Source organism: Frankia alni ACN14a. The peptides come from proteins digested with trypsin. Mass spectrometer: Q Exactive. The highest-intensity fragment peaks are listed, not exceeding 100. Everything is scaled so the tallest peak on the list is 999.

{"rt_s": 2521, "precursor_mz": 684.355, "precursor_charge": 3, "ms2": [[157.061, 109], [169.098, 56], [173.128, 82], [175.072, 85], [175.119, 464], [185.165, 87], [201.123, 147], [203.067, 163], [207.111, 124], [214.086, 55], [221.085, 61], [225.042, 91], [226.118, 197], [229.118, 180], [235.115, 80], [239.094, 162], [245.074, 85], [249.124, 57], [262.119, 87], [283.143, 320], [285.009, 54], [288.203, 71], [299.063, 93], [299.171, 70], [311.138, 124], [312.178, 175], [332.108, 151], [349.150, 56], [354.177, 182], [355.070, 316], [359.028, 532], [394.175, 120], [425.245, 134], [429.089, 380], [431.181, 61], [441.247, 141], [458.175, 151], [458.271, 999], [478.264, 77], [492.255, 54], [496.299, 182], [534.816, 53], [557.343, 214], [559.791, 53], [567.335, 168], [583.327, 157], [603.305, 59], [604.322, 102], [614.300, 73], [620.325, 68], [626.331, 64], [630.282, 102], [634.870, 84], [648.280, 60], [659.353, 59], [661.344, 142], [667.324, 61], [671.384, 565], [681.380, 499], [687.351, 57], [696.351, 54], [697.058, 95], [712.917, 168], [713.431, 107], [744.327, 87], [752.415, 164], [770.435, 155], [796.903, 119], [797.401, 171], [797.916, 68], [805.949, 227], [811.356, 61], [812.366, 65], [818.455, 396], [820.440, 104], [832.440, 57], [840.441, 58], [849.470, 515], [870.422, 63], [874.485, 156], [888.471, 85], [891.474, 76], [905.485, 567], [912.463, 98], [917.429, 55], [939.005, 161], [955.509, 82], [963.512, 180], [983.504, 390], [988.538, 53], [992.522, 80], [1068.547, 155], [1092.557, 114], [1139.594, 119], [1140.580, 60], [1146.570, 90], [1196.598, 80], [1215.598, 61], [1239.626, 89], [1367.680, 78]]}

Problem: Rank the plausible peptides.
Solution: LGQPHAGPPGAYSFNVPSVR (confident)

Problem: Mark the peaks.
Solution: 175.119 y1, 226.118 int(AGP), 299.171 b3, 349.150 int(SFN), 441.247 y4-NH3, 458.271 y4, 492.255 b11++, 557.343 y5, 604.322 b6, 661.344 b7, 671.384 y6, 687.351 y13-NH3++, 797.401 b16++, 818.455 y7, 888.471 y8-NH3, 905.485 y8, 912.463 b10, 955.509 a11, 983.504 b11, 1068.547 y9, 1139.594 y10, 1146.570 b12, 1196.598 y11, 1215.598 b13-H2O
Likely interfering peptide: YFM[Oxidation]PQQFENPANAAIHR, 3+, precursor 683.99. Ions: 311.138 b2, 312.178 y2, 458.175 b3, 496.299 y4, 567.335 y5, 681.380 y6, 752.415 y7, 849.470 y8, 963.512 y9, 1092.557 y10, 1239.626 y11, 1367.680 y12